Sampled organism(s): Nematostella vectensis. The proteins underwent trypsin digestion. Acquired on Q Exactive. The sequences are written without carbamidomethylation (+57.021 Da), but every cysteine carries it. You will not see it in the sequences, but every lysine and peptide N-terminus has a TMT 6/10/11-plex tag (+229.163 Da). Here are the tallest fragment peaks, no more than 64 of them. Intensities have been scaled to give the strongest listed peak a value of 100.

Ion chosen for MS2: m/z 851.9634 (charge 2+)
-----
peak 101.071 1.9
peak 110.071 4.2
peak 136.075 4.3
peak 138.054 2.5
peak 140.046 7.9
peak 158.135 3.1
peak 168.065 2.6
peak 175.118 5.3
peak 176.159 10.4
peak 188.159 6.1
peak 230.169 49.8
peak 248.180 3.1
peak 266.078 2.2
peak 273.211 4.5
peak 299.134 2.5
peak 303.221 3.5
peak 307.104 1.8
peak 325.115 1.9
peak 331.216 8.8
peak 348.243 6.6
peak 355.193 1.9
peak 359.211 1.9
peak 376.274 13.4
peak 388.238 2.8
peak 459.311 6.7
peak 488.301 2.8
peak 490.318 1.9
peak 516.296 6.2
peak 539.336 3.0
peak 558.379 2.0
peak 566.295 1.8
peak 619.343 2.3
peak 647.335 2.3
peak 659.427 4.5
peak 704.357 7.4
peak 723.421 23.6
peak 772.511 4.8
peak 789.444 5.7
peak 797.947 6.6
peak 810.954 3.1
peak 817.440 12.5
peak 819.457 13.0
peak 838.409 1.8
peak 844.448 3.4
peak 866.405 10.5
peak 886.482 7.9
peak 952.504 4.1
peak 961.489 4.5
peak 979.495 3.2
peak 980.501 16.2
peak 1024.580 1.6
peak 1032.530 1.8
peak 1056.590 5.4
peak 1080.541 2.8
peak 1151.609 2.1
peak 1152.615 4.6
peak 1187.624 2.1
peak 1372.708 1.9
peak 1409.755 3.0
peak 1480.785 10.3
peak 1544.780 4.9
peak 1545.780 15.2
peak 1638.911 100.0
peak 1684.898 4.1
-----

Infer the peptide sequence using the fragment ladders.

The precursor is at m/z 851.9634, its charge is 2+, and its neutral mass is 1701.912 Da.

y series, read from the C-terminus, beginning at water plus a proton (19.018):
y1 376.274: +357.256 = K(+229.16)
y2 539.336: +163.062 = Y
y4 723.421: +184.085 = a gap that may be P + S (this step gives no order)
y5 886.482: +163.061 = Y
y7 1056.590: +170.108 = a gap that may be A + V, or G + L/I (this step gives no order)
y8 1187.624: +131.034 = M
y10 1372.708: +185.084 = a gap that may be A + N, or G + Q (this step gives no order)
Remainder from the last y ion to MH+: 330.21 = T with the terminal +229.16

b ions, from the N-terminus, starting at a proton (1.007):
b1 331.216: +330.209 = T with the terminal +229.16
b2 388.238: +57.022 = G
b3 516.296: +128.058 = Q
b4 647.335: +131.039 = M
b5 704.357: +57.022 = G
b6 817.440: +113.083 = L/I
b7 980.501: +163.061 = Y

These singly charged ions give only part of the sequence: TGQMGLY[gap 184.085]YK. L stands for leucine or isoleucine, which have the same mass.

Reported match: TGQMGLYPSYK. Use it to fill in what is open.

184.085: PS, 184.085 by calculation
Total: 1701.917 Da calculated, 1701.912 Da from the precursor.

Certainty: 0.99
Explained peaks:
- y1, 376.274
- y2, 539.336
- y4, 723.421
- y5, 886.482
- y7, 1056.590
- y8, 1187.624
- y10, 1372.708
- b1, 331.216
- b2, 388.238
- b3, 516.296
- b4, 647.335
- b5, 704.357
- b6, 817.440
- b7, 980.501
- a1, 303.221
- a3, 488.301
- a4, 619.343
- a6, 789.444
- a7, 952.504
- immonium Q, 101.071
- immonium Y, 136.075
- whole tag, 230.169